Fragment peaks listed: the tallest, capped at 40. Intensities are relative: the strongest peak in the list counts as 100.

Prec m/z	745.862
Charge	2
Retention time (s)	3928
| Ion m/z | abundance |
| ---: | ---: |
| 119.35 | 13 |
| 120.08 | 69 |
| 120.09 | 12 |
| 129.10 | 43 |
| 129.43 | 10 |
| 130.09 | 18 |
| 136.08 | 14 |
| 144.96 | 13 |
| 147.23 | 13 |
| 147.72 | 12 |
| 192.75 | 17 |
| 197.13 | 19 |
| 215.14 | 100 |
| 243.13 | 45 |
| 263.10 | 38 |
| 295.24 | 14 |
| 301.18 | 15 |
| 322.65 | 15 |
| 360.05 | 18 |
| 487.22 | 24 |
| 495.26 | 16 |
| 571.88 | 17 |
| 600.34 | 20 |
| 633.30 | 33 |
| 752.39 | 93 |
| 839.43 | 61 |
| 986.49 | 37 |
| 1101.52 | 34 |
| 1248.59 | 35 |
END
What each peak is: 752.39 [y6], 839.43 [y7 +S], 986.49 [y8 +F], 1101.52 [y9 +D], 1248.59 [y10 +F], 243.13 [b2 +EI], 129.10 [y1-H2O], 130.09 [y1-NH3], 487.22 [b4-H2O], 215.14 [a2], 263.10 [internal-FD], 120.08 [imm(F)]
Assignment: EIFDFSPEEHLK (confidence 90%)
Molecular formula: C69H99N15O22 | Intensity explained: 69% | Cleavages seen: 5 of 11 | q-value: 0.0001 | Organism: Homo sapiens

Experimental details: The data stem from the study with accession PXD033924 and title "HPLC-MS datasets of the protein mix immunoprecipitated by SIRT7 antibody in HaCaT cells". The biological source of the sample is Homo sapiens. Recorded for this sample: strain: HaCaT; material: keratinocyte cell lysate; medium: DMEM with 10% fetal bovine serum. Protein digestion was performed with trypsin. Spectra were recorded on Orbitrap Fusion using HCD fragmentation.